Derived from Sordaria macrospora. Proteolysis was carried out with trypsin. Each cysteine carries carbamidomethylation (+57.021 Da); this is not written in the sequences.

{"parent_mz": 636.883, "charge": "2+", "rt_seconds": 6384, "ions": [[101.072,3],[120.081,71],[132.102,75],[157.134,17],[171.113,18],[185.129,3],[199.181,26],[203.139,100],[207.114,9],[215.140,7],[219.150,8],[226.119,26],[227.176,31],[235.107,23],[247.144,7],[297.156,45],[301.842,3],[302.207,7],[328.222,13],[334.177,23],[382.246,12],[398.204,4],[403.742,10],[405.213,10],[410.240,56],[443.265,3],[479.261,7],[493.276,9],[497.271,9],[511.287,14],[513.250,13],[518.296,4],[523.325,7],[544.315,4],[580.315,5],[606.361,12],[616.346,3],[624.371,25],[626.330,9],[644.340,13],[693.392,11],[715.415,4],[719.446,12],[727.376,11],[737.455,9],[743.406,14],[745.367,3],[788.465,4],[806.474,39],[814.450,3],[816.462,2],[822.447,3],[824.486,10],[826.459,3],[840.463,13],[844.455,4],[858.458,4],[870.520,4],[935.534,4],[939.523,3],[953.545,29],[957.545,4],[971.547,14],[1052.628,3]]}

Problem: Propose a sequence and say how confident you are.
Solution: ILTPQALSFVAL - 99%

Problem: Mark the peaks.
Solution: immonium Q at 101.072 | immonium F at 120.081 | y(1) at 132.102 | internal VA at 171.113 | y(2)-H2O at 185.129 | a(2) at 199.181 | y(2) at 203.139 | internal SF-CO at 207.114 | internal LT at 215.140 | internal FV-CO at 219.150 | internal PQ at 226.119 | b(2) at 227.176 | internal SF at 235.107 | internal FV at 247.144 | internal PQA at 297.156 | y(3) at 302.207 | b(3) at 328.222 | internal SFV at 334.177 | internal TPQA at 398.204 | internal SFVA at 405.213 | internal PQAL at 410.240 | internal PQALS at 497.271 | y(5)-H2O at 518.296 | b(6)-H2O at 606.361 | b(6) at 624.371 | internal PQALSF at 644.340 | b(7)-H2O at 719.446 | b(7) at 737.455 | b(8)-H2O at 806.474 | b(8) at 824.486 | b(9)-H2O at 953.545 | b(9) at 971.547

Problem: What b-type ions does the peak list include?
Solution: b2, b3, b6, b7, b8 and b9.

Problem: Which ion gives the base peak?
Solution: m/z 203.139, ion y(2), the last 2 residues (AL), charge 1+.